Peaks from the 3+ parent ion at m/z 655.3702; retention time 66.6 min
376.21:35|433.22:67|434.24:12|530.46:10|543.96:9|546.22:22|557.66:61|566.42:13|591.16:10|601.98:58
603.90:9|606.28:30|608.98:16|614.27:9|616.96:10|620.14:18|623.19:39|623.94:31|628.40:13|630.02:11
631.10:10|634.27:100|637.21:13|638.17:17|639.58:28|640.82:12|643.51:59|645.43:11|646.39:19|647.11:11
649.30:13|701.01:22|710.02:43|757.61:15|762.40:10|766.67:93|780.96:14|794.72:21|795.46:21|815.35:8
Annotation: 376.21 (y1 +K(+229.16)) | 433.22 (y2 +G) | 546.22 (y3 +L) | 762.40 (y5 +TD) | 646.39 (b4) | 566.42 (b8^2+) | 601.98 (b9^2+ +A) | 710.02 (b11^2+ +TD) | 766.67 (b12^2+ +L) | 434.24 (y2 isotope)
ID: (+229.16)-TEVSDK(+42.01)SIATDLGK(+229.16)
Reliability: 90%
Elemental formula: C79[13C]8H148N18[15N]2O30
Monoisotopic mass: 1963.0879 Da
Precursor mass error: +0.4 ppm
Explained intensity: 36%
Bonds covered: 6 of 13
From protein: Protein NPAT (NPAT, Q14207)
Protein's organism: Homo sapiens
Residues whose order the peaks leave open: T1-S4, D5-I8, T10-D11

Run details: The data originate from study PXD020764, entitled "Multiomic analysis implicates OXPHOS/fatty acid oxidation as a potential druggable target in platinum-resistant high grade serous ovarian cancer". The specimen is from Homo sapiens. Paired high grade serous ovarian cancer cell lines taken from three patients before and after acquiring platinum resistance were treated with carboplatin (8 and 24 hours) or vehicle, in biological triplicate, and profiled by multiomics to find pathways linked to resistance. These runs are the acetylome of the cell lines, multiplexed as six TMT-10plex groups, each with a pooled bridge channel. Conditions of this sample: material: cells; health: high grade serous ovarian cancer; extract: acetyl-lysine peptide enrichment (acetylome); multiplexed conditions: cell line pairs (platinum-sensitive and resistant), carboplatin 8 h, 24 h or vehicle, plus bridge channel. Digestion protease: trypsin. Precursors were fragmented using CID; instrument: Orbitrap Fusion. Fragments were measured at unit resolution, so match them within 0.5 m/z.